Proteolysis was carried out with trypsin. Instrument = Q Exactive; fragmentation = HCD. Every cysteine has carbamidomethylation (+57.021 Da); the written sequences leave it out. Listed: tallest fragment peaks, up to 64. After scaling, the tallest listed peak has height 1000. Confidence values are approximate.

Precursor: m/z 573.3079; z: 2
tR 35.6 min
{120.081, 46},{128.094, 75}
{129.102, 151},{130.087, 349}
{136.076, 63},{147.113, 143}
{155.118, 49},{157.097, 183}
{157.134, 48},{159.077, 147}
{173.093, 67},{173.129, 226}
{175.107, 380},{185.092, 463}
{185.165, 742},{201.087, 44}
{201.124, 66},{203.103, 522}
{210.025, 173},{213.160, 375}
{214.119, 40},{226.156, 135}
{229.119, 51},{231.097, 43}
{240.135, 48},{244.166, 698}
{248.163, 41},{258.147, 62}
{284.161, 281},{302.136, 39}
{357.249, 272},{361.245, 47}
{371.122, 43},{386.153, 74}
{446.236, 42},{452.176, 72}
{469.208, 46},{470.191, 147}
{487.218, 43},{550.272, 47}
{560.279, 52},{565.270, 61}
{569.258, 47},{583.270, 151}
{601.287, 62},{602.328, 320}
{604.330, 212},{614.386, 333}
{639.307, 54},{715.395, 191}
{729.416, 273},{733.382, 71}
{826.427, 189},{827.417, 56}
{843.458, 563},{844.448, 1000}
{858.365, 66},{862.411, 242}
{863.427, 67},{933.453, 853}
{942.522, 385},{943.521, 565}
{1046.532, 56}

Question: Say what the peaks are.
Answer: 129.102 y1-H2O | 130.087 y1-NH3 | 147.113 y1 | 185.165 a2 | 213.160 b2 | 248.163 y2 | 361.245 y3 | 604.330 y6 | 733.382 y7 | 862.411 y8 | 933.453 y9 | 1046.532 y10

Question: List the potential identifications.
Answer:
#1 VLAEEGADLTK	0.99